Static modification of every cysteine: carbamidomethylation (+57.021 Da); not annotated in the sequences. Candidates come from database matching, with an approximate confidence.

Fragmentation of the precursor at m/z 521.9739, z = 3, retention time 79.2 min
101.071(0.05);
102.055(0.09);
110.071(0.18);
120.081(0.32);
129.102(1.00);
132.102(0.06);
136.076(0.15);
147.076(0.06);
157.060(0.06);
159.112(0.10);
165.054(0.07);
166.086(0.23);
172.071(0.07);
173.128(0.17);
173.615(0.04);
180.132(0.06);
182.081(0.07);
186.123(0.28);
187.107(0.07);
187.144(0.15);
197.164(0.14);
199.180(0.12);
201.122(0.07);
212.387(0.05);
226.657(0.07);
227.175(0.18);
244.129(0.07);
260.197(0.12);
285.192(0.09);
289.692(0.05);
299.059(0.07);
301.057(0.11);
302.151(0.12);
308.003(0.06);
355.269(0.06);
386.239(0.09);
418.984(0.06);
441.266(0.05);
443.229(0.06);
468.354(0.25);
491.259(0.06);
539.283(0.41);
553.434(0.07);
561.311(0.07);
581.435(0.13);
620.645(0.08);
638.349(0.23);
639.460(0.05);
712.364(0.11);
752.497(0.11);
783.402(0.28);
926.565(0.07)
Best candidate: KLLIIGNSSVGKTSF [35%]; else KLLLIGNSSVGKTSF [30%]; else KILIIGNSSVGKTSF [30%]
Mass alone cannot separate the I and L versions.
Peak assignments, assuming the first: imm. F 120.081 | y1 166.086 | internal SVG 244.129 | internal VGK 285.192 | b3 355.269 | internal VGKT 386.239 | b4 468.354 | y5 539.283 | b5 581.435 | y6 638.349 | b7 752.497 | b9 926.565

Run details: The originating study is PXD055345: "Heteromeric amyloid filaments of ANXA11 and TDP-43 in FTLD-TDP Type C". In terms of species, the sample is from Homo sapiens. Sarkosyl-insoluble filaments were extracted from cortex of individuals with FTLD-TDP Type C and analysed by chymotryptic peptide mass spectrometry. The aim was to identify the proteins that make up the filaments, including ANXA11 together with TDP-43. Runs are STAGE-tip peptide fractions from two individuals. The sample: material: prefrontal cortex, sarkosyl-insoluble filament extract; clinical group: FTLD-TDP type C; extract: sarkosyl-insoluble, chymotrypsin digest; fraction: 5. Proteins were digested with chymotrypsin. The spectra come from Q Exactive Plus, and fragmentation was by HCD.